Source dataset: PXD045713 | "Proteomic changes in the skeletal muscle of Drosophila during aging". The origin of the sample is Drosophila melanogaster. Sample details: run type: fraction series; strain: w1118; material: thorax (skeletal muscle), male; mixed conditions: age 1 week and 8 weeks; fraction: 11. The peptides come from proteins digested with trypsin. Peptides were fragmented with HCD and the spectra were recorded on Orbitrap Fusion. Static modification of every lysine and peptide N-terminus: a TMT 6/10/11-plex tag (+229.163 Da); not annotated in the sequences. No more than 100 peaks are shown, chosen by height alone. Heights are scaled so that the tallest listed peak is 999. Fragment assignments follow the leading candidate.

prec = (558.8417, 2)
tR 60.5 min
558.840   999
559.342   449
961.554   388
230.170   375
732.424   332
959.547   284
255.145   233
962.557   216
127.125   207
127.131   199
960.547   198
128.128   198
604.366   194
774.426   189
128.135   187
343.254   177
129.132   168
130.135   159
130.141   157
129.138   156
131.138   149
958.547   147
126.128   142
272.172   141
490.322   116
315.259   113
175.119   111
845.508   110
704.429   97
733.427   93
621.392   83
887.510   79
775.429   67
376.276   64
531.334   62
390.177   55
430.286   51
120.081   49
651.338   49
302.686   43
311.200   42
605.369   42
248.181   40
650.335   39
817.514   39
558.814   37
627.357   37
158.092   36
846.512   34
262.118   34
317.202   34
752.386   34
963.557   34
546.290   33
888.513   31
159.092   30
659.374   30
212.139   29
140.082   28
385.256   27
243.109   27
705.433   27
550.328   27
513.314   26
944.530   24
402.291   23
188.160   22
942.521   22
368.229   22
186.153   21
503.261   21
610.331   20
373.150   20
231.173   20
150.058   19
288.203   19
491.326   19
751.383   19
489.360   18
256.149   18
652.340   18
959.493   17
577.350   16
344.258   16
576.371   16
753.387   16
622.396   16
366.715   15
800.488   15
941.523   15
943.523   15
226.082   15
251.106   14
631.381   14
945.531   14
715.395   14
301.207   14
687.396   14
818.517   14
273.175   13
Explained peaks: immonium F 120.081, tag reporter 126.128, tag reporter 127.125, tag reporter 127.131, tag reporter 128.128, tag reporter 128.135, tag reporter 129.132, tag reporter 129.138, tag reporter 130.135, tag reporter 130.141, tag reporter 131.138, y1-NH3 158.092, y1 175.119, whole tag 230.170, whole tag isotope 231.173, internal NQ 243.109, y2-NH3 255.145, y2-NH3 isotope 256.149, internal FN 262.118, y2 272.172, y2 isotope 273.175, a1 315.259, b1 343.254, b1 isotope 344.258, y3-NH3 368.229, y3 385.256, internal FNQ 390.177, b2 490.322, b2 isotope 491.326, internal FNQL 503.261, y4 513.314, parent-NH3++ 550.328, parent++ 558.840, parent++ isotope 559.342, a3 576.371, b3 604.366, b3 isotope 605.369, y5-NH3 610.331, y5 627.357, a4 704.429, a4 isotope 705.433, b4-NH3 715.395, b4 732.424, b4 isotope 733.427, y6 774.426, y6 isotope 775.429, a5 817.514, a5 isotope 818.517, b5 845.508, b5 isotope 846.512
Suggested sequence: IFNQLPR
Confidence: secure, 99%
Elemental formula: C49[13C]4H86N13[15N]O12; Mass error: +3.1 ppm; Intensity explained: 71%; Bonds covered: 6 of 6; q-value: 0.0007; Source protein: Carbonic anhydrase (CAH5, Q9V9Y6); Species: Drosophila melanogaster